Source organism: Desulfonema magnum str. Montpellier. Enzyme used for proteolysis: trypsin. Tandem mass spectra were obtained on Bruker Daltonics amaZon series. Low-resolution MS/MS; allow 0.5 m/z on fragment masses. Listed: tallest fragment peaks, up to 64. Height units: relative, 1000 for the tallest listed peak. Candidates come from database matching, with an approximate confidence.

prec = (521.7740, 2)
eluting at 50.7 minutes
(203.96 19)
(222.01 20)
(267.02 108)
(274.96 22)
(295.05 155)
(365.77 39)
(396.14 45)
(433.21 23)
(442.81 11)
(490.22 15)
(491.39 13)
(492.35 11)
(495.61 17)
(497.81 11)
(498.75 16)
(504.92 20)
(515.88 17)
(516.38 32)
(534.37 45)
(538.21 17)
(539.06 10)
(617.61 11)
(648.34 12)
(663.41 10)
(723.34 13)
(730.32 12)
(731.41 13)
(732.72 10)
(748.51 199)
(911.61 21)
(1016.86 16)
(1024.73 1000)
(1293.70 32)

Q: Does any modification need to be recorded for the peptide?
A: No, nothing to report.

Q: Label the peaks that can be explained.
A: y3 +AGK 274.96, y5 +AS 433.21, y6 +T 534.37, y8 +TI 748.51, y9 +Y 911.61, b2 +MY 295.05, b3 +T 396.14, y6-H2O 516.38, y8-H2O^2 365.77, a2 267.02

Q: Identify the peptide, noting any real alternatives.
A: MYTITASAGK [99%]

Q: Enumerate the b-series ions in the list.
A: b2 and b3.

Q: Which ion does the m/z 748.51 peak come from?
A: What appears at m/z 748.51 is y8, namely the last 8 residues (TITASAGK), charge 1+.